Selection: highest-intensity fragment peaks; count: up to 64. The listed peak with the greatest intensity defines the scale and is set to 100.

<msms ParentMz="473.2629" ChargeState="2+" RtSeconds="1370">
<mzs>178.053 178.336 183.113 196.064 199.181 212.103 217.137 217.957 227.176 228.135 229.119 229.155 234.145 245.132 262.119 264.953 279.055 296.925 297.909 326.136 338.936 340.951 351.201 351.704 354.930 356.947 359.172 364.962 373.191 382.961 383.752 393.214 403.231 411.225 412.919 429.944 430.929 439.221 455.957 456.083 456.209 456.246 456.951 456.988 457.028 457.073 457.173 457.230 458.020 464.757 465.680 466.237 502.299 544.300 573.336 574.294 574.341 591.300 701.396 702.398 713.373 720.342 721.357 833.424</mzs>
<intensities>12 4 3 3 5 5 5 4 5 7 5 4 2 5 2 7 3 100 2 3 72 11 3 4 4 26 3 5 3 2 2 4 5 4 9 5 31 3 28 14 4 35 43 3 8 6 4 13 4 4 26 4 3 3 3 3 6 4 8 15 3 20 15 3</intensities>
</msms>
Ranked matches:
1) MIQAVIDR, high, 90%
Calculated monoisotopic mass: 944.5113 Da | Mass error: -0.1 ppm | Matched intensity: 5% | Bond coverage: 4 of 7 | From protein: Transcriptional regulator CtsR (ctsR, Q99W81) | Residues: 118-125 | Species: Staphylococcus aureus | Order not shown by the fragments: M1-I2, I6-R8
Assignments:
* 217.137 = a2
* 245.132 = b2
* 351.201 = y6^2
* 373.191 = b3
* 403.231 = y3
* 502.299 = y4
* 573.336 = y5
* 701.396 = y6

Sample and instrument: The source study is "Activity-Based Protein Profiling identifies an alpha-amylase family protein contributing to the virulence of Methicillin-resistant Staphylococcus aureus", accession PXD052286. Sampled organism(s): Staphylococcus aureus. Conditions of this sample: strain: USA300 JE2; material: cells; medium: tryptic soy agar with 100 mM MgCl2; time: 24 h growth; extract: streptavidin enrichment of probe-labelled proteins. Protein digestion was performed with trypsin. Run on LTQ Orbitrap, fragmented with CID.